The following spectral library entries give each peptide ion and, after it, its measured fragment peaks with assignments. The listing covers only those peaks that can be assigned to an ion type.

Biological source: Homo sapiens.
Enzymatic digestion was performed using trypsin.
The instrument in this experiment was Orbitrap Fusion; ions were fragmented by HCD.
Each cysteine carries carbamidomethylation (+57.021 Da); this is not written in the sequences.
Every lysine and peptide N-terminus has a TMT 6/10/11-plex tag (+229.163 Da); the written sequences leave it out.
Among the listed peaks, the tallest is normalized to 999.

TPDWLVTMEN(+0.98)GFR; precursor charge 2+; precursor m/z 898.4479
120.081 | 47 "imm(F)"
158.092 | 41 "y1-NH3+"
175.119 | 155 "y1+"
230.170 | 320 "cleaved tag"
303.223 | 224 "a1+"
331.218 | 465 "b1+"
379.209 | 999 "y3+"
399.166 | 60 "internal PDW"
476.225 | 75 "y4-H2O+"
477.205 | 42 "y4-NH3+"
494.236 | 245 "y4+"
512.252 | 45 "internal PDWL"
543.298 | 393 "b3+"
729.377 | 134 "b4+"
842.462 | 183 "b5+"
855.367 | 101 "y7+"
889.443 | 56 "precursor-H2O++"
889.944 | 83 "precursor-H2O++ M+1"
941.529 | 141 "b6+"
954.436 | 101 "y8+"
1042.578 | 66 "b7+"
1067.521 | 53 "y9+"
1253.599 | 257 "y10+"
1302.660 | 67 "b9+"
1417.686 | 150 "b10+"
1465.678 | 336 "y12+"
1466.681 | 341 "y12+ M+1"
Match confidence: 99%

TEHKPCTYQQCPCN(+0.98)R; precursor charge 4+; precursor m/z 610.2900
133.043 | 91 "imm(C(cam))"
136.076 | 132 "imm(Y)"
175.119 | 183 "y1+"
230.170 | 178 "cleaved tag"
258.090 | 96 "internal PC"
274.117 | 93 "y4++"
318.864 | 93 "b4+++"
450.177 | 97 "y3+"
460.260 | 105 "b2+"
477.792 | 999 "b4++"
535.281 | 193 "b9+++"
547.229 | 785 "y4+"
577.968 | 95 "b10+++"
597.318 | 90 "b3+"
606.335 | 115 "b6++"
647.853 | 132 "b7-H2O++"
656.857 | 129 "b7++"
707.260 | 354 "y5+"
738.390 | 273 "b8++"
802.420 | 229 "b9++"
818.292 | 84 "y6-NH3+"
835.319 | 347 "y6+"
866.447 | 126 "b10++"
946.352 | 200 "y7-NH3+"
963.377 | 182 "y7+"
Match confidence: 99%